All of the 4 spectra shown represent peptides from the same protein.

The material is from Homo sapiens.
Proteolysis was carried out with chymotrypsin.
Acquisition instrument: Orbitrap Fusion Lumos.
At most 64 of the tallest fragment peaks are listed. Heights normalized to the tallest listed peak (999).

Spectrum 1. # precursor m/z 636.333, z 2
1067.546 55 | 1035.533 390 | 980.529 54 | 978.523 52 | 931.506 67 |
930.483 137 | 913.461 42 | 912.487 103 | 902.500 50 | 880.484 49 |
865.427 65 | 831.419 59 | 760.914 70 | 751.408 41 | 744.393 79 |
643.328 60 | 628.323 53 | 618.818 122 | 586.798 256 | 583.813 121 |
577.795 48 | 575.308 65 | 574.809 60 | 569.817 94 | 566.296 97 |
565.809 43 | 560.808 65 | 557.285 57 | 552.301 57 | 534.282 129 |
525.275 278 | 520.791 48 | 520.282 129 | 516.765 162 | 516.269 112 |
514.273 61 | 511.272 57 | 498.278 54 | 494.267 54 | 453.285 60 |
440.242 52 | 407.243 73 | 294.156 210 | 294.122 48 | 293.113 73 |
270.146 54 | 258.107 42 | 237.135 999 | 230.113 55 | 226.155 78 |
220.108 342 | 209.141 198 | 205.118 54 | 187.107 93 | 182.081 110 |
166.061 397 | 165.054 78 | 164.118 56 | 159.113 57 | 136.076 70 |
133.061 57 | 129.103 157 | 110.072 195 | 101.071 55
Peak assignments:
y2 +VS: 205.118
y8: 865.427
y9 +L: 978.523
y10 +G: 1035.533
y11^2 +H: 586.798
b2 +VH: 237.135
b3 +G: 294.156
b4 +L: 407.243
b5 +S: 494.267
b7 +KE: 751.408
b8^2 +Q: 440.242
b9 +T: 980.529
b10 +S: 1067.546
b10^2: 534.282
b11^2 +V: 583.813
y2-18: 187.107
y11-18^2: 577.795
b10-18^2: 525.275
b11-18^2: 574.809
b11-17^2: 575.308
a2: 209.141
internal-QT: 230.113
internal-EQ: 258.107
imm. Q: 101.071
imm. H: 110.072
First choice: VHGLSKEQTSVS [0.99]

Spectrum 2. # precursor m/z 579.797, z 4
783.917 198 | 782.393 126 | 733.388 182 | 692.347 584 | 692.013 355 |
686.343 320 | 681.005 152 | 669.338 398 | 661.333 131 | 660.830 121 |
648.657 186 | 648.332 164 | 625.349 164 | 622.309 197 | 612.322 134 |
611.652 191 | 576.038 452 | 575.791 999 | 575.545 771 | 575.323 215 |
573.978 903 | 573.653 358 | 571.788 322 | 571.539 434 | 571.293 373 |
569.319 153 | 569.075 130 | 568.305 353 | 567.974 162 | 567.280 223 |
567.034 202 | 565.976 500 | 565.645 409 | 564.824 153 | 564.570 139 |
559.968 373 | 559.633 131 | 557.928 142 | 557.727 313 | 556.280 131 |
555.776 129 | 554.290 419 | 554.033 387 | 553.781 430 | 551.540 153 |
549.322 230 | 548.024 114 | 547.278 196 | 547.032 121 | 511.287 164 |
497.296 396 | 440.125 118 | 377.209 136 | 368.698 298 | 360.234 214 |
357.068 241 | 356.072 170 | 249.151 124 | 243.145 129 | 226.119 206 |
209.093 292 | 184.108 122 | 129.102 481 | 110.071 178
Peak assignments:
y3 +GRK: 360.234
y4 +H: 497.296
y4^2: 249.151
y5 +Q: 625.349
y6^2 +Q: 377.209
y9^2 +NQD: 555.776
y10^2 +L: 612.322
y11^2 +N: 669.338
y12^2 +K: 733.388
y13^2 +T: 783.917
y17^3: 692.013
b2 +NK: 243.145
b5 +NQH: 622.309
b9^2: 547.278
b11^2 +LN: 660.830
b13^2 +QD: 782.393
y1-18: 129.102
y6-17^2: 368.698
b2-17: 226.119
precursor-17^4: 575.545
imm. H: 110.071
y9^2 13C: 556.280
precursor-17^4 13C: 575.791
precursor-17^4 13C2: 576.038
b11^2 13C: 661.333
y17^3 13C: 692.347
First choice: NKNQHQTKNLNQDQQHGRK [0.99]

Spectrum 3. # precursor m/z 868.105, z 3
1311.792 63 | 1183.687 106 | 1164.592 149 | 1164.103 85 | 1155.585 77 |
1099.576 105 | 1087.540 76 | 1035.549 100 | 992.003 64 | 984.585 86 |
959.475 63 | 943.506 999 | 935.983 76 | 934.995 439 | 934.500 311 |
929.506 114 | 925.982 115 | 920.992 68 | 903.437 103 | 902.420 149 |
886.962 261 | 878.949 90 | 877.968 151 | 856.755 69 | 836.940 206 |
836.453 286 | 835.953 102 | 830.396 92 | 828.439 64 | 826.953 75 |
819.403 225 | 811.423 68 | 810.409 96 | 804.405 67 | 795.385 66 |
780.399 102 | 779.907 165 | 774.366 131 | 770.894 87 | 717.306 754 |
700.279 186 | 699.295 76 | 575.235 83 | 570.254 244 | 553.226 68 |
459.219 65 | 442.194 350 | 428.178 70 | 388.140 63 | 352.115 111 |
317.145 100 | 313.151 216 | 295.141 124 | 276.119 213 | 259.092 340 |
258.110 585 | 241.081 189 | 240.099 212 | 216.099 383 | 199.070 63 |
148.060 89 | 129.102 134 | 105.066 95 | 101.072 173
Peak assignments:
y1 +E: 148.060
y2 +Q: 276.119
y6: 717.306
y7 +I: 830.396
b2 +SQ: 216.099
b3 +T: 317.145
b5 +EE: 575.235
b7 +KA: 774.366
b8 +Q: 902.420
b10 +GK: 1087.540
b14^2: 779.907
b16^2 +IT: 886.962
b17^2 +I: 943.506
b19^2 +PS: 1035.549
b20^2 +Q: 1099.576
b21^2 +E: 1164.103
y2-18: 258.110
y2-17: 259.092
y3-17: 388.140
y6-18: 699.295
y6-17: 700.279
b2-17: 199.070
b4-18: 428.178
b14-18^2: 770.894
b16-18^2: 877.968
b17-18^2: 934.500
b17-17^2: 934.995
b21-17^2: 1155.585
internal-PSQ-18: 295.141
internal-PSQ: 313.151
internal-PSQE: 442.194
internal-PSQEQ: 570.254
imm. Q: 101.072
First choice: SQTEEKAQGKSQKQITIPSQEQE [0.99]

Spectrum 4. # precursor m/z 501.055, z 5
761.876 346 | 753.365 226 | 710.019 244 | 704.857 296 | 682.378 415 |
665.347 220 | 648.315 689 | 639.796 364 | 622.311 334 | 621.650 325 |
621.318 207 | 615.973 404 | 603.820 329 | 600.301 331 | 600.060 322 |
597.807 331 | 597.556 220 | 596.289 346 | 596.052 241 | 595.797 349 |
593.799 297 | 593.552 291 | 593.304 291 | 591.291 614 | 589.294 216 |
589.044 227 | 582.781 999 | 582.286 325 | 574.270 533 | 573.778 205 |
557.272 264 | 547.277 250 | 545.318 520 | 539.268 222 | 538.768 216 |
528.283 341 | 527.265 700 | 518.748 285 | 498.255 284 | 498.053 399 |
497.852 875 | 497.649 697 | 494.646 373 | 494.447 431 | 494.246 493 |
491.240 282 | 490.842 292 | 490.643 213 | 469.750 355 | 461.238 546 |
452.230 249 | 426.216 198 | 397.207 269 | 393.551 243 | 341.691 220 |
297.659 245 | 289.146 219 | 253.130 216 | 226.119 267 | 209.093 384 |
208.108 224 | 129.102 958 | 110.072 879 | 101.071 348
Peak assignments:
y5: 545.318
y6 +H: 682.378
y6^2: 341.691
y8^2 +QQ: 469.750
y9^2 +D: 527.265
y10^2 +Q: 591.291
y11^2 +N: 648.315
y12^2 +L: 704.857
y13^2 +N: 761.876
b5: 622.311
b5^3: 208.108
b7^2 +QT: 426.216
b9^2 +KN: 547.277
b10^2 +L: 603.820
y5-17: 528.283
y6-17: 665.347
y7-17^2: 397.207
y8-17^2: 461.238
y9-17^2: 518.748
y10-18^2: 582.286
y10-17^2: 582.781
y11-17^2: 639.796
y13-17^2: 753.365
b2-17: 226.119
b9-17^2: 538.768
precursor-17^5: 497.649
imm. Q: 101.071
imm. H: 110.072
precursor-17^5 13C: 497.852
precursor-17^5 13C2: 498.053
precursor-17^5 13C3: 498.255
b9-17^2 13C: 539.268
First choice: NKNQHQTKNLNQDQQHGRKAN [0.98]

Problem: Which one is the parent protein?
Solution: Semenogelin-1 (SEMG1, P04279).

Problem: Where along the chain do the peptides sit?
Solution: VHGLSKEQTSVS (168-179), NKNQHQTKNLNQDQQHGRK (264-282), NKNQHQTKNLNQDQQHGRKAN (264-284), SQTEEKAQGKSQKQITIPSQEQE (316-338).

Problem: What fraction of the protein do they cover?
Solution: 56 of its 462 residues (12%).